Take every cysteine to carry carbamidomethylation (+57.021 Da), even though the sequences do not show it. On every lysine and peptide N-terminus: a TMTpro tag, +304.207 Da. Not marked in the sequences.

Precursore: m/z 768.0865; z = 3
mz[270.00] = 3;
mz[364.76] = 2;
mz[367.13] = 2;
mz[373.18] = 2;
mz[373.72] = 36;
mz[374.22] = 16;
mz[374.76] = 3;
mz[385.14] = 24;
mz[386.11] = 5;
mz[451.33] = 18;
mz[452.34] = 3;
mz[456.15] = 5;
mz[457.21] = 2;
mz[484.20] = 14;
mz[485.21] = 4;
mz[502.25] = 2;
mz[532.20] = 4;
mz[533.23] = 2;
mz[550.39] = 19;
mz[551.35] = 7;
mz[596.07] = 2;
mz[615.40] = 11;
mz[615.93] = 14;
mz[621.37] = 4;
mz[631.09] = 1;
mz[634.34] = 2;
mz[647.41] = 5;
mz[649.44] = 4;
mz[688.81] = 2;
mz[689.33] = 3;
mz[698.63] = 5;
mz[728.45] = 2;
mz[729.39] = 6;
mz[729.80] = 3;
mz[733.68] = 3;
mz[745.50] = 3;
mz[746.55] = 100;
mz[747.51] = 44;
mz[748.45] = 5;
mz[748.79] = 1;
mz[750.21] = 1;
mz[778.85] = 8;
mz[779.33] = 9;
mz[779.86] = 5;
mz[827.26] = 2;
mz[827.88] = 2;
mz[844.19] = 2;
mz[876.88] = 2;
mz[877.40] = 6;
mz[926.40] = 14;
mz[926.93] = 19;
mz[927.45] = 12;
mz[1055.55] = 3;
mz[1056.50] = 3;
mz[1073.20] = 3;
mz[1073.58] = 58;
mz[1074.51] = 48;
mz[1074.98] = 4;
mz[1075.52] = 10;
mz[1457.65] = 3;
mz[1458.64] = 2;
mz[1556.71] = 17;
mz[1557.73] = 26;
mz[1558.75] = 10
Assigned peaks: 451.33 [y1 +K] | 550.39 [y2 +V] | 649.44 [y3 +V] | 746.55 [y4 +P] | 373.72 [y4²⁺] | 615.40 [y9²⁺] | 688.81 [y10²⁺ +F] | 634.34 [b3 +LSE] | 1073.58 [b6 +YEF] | 1457.65 [b10] | 729.80 [b10²⁺] | 1556.71 [b11 +V] | 778.85 [b11²⁺] | 877.40 [b13²⁺ +PV] | 926.93 [b14²⁺ +V] | 1055.55 [b6-H2O] | 452.34 [y1 isotope] | 551.35 [y2 isotope] | 747.51 [y4 isotope] | 1074.51 [b6 isotope] | 1458.64 [b10 isotope]
Top hit: LSEYEFPGDDVPVVK (99%)
PTMs: only the fixed ones
Error: -0.6 ppm
Intensity explained: 63%
Bonds covered: 8 of 14
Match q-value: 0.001
Organism: Streptomyces formicae
Neutral mass: 2301.238 Da

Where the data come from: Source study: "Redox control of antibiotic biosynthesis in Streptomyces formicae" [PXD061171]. The analysed material came from Streptomyces formicae. Conditions of this sample: material: whole-cell biomass; medium: SFM agar; time: 5 days growth. The proteins had been digested by trypsin. Which instrument and fragmentation? Orbitrap Eclipse and CID. Fragment m/z values are accurate only to about 0.5.